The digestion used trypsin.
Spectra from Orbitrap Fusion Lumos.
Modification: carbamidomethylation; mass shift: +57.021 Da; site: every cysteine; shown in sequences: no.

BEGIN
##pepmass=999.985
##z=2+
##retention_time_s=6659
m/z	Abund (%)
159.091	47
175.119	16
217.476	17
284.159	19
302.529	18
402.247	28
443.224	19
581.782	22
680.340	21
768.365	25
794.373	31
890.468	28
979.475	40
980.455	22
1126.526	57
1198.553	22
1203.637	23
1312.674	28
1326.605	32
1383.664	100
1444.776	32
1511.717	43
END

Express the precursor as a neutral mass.
Subtract 1.00728 from the m/z and multiply the result by 2: 1997.955 Da.

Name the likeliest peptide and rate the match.
TSLWQGSLFNANYDVQR
Probability: 99%

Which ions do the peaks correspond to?
159.091: immonium W, 175.119: y1, 284.159: b3-H2O, 402.247: y3, 680.340: y5, 794.373: y6, 979.475: y8, 1126.526: y9, 1383.664: y12, 1511.717: y13

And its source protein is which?
LRP chaperone MESD (MESD, Q14696), residues 133 to 149.

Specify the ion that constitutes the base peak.
m/z 1383.664 represents y12, namely the last 12 residues (GSLFNANYDVQR), charge 1+.

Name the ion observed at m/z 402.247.
Peak at m/z 402.247, assigned y3: the last 3 residues (VQR), charge 1+.